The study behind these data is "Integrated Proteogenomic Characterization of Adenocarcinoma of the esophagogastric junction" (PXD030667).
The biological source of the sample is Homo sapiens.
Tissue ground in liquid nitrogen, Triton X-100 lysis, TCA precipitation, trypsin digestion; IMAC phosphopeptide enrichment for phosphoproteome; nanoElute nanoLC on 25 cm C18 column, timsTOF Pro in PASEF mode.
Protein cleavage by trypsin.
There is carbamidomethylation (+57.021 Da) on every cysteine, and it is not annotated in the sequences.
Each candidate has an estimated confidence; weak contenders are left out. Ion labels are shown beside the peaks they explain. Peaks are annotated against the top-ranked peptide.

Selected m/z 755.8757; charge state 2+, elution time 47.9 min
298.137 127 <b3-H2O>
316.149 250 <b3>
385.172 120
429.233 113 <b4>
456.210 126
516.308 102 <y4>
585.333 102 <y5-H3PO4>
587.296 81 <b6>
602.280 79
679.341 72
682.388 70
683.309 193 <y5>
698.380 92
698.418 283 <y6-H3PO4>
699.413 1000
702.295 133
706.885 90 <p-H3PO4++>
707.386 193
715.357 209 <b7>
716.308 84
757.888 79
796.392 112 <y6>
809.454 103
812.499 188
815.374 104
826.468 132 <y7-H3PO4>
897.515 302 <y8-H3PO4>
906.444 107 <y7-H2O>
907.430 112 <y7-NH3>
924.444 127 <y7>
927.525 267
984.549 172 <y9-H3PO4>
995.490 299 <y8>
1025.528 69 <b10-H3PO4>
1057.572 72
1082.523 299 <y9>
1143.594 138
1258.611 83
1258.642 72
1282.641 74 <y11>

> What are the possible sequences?
IDSLSAQLS(+79.97)QLQK (prob. 99%)

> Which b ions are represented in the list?
b3, b4, b6 and b7.

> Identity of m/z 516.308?
The ion observed at m/z 516.308 is y4. It represents the last 4 residues (QLQK), charge 1+.